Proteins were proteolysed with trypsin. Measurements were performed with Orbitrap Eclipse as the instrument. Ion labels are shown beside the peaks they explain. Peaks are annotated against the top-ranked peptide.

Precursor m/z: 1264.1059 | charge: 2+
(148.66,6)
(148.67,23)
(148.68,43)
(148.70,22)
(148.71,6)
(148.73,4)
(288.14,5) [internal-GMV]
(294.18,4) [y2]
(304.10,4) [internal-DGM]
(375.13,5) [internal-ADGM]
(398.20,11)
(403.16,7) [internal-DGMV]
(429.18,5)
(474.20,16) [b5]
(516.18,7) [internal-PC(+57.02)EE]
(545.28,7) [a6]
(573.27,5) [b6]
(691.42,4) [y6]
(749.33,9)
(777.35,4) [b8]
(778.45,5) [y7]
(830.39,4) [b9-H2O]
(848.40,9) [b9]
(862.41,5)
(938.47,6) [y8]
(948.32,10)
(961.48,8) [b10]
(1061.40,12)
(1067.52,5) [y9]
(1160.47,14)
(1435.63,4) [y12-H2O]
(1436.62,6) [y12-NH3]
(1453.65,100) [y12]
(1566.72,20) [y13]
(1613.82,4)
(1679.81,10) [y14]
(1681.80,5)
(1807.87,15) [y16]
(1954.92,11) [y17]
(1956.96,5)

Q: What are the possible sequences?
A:
1) VADGMVFGALLPC(+57.02)EEC(+57.02)SGQLVFK (confidence 99%)